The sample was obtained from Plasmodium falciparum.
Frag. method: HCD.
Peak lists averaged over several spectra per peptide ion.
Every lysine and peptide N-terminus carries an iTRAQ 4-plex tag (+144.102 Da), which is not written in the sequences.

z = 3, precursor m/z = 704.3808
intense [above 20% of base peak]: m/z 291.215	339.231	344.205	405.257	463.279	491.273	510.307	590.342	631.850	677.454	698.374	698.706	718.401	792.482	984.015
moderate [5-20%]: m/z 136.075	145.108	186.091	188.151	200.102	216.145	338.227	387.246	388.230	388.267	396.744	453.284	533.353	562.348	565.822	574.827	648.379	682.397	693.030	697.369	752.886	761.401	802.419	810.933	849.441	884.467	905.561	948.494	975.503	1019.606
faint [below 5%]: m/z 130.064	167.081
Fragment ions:
ion	m/z
y1 +K	291.215
y2 +N	405.257
y3 +K	677.454
y3^2+	339.231
y4 +D	792.482
y4^2+	396.744
y5 +I	905.561
y5^2+	453.284
y6 +N	1019.606
y6^2+	510.307
y7^2+ +E	574.827
y8^2+ +N	631.850
y9^2+ +M	697.369
y10^2+ +Q	761.401
y11^2+ +V	810.933
y12^2+ +F	884.467
y13^2+ +Q	948.494
b1 +A	216.145
b2 +Q	344.205
b3 +F	491.273
b4 +V	590.342
b5 +Q	718.401
b6 +M	849.441
y2-18	387.246
y2-17	388.230
y7-18^2+	565.822
y10-17^2+	752.886
y11-17^2+	802.419
a1	188.151
a3	463.279
a4	562.348
precursor-18^3+	698.374
precursor-17^3+	698.706
whole tag	145.108
Sequence: AQFVQMNENIDKNK (confidence 0.99)
Calculated monoisotopic mass: 2110.1206 Da
Matched intensity: 88%